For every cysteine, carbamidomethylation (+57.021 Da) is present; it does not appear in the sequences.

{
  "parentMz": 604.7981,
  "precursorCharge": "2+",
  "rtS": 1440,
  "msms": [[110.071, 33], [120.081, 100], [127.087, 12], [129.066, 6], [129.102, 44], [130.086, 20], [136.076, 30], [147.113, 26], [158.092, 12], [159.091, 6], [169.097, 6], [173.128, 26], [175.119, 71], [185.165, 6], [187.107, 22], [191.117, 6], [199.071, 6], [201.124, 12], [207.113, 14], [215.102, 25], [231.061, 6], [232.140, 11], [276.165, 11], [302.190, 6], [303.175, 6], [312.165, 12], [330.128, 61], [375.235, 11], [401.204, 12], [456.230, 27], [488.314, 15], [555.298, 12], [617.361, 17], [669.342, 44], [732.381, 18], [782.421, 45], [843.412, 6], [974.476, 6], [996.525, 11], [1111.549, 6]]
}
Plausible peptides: {"FSNQDELVTR": "99%"}
Mass error: -1.4 ppm; Matched intensity: 34%; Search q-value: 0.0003; Protein match: 2-methoxy-6-polyprenyl-1,4-benzoquinol methylase, mitochondrial (PHATRDRAFT_47199, B7G2U2); Position in protein: 286-295; Protein's organism: Phaeodactylum tricornutum; Measured neutral mass: 1207.582 Da
Fragment assignments: y1 (175.119), y2 (276.165), y3 (375.235), y4 (488.314), y5 (617.361), y6 (732.381), y8 (974.476), y1-NH3 (158.092), y7-NH3 (843.412), a2 (207.113), imm F (120.081)

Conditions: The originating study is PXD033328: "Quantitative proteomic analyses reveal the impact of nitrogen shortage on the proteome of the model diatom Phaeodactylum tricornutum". Sampled organism(s): Phaeodactylum tricornutum. Experimental condition: strain: Pt1 CCMP2561; material: cells; time: 7 days. Protein digestion was performed with trypsin. The instrument in this experiment was Q Exactive HF; ions were fragmented by HCD.